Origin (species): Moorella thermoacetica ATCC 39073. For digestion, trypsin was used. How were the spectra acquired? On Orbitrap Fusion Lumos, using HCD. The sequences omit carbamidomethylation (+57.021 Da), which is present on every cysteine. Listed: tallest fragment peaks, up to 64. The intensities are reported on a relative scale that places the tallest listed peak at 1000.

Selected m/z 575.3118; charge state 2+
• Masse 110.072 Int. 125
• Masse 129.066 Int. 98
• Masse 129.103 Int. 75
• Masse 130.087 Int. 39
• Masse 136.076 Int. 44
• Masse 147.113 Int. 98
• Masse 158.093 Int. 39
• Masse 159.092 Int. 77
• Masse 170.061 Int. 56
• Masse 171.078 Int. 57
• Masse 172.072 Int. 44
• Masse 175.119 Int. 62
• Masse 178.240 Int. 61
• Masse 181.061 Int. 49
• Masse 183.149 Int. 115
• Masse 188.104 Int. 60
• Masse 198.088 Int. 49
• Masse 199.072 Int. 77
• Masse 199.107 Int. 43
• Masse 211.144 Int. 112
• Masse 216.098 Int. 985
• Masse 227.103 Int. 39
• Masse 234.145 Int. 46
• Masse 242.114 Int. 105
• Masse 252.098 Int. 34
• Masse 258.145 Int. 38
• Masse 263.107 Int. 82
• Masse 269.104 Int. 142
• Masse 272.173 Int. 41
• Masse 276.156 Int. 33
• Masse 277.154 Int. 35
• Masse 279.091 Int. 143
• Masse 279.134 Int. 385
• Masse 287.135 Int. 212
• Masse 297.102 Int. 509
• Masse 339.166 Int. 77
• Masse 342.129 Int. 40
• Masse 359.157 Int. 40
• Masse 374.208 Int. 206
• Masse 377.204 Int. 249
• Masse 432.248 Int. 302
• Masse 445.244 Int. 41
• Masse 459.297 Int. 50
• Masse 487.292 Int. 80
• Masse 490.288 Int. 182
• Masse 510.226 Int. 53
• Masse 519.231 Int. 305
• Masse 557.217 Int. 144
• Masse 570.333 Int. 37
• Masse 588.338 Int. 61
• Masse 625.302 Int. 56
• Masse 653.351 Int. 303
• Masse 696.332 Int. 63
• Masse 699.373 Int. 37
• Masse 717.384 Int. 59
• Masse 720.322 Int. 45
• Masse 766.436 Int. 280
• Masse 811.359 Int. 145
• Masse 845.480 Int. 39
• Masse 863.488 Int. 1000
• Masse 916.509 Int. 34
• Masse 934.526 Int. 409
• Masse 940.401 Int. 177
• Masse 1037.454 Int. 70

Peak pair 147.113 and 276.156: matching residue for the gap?
Taking the difference yields 129.043, in agreement with glutamate (E), residue mass 129.043.

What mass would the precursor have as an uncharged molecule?
1148.609 Da, where the mass equals 2 times (m/z − 1.00728).

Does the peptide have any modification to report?
No, nothing to report.

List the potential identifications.
TNAPLYITEK (prob. 99%)

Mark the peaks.
y1-H2O+ = 129.103 | y1-NH3+ = 130.087 | immonium Y = 136.076 | y1+ = 147.113 | a2+ = 188.104 | b2-H2O+ = 198.088 | b2-NH3+ = 199.072 | b2+ = 216.098 | y2-H2O+ = 258.145 | y2+ = 276.156 | internal LY = 277.154 | b3+ = 287.135 | internal PLY = 374.208 | y3+ = 377.204 | y7++ = 432.248 | internal APLY = 445.244 | internal PLYI = 487.292 | y4+ = 490.288 | internal PLYIT = 588.338 | y5+ = 653.351 | internal PLYITE = 717.384 | y6+ = 766.436 | y7-H2O+ = 845.480 | y7+ = 863.488 | y8-H2O+ = 916.509 | y8+ = 934.526
Further peaks fit a co-eluting peptide: LPEDATFSDR [z=2] - y1+ = 175.119 | b2+ = 211.144 | y6+ = 696.332 | y7+ = 811.359 | y8+ = 940.401 | y9+ = 1037.454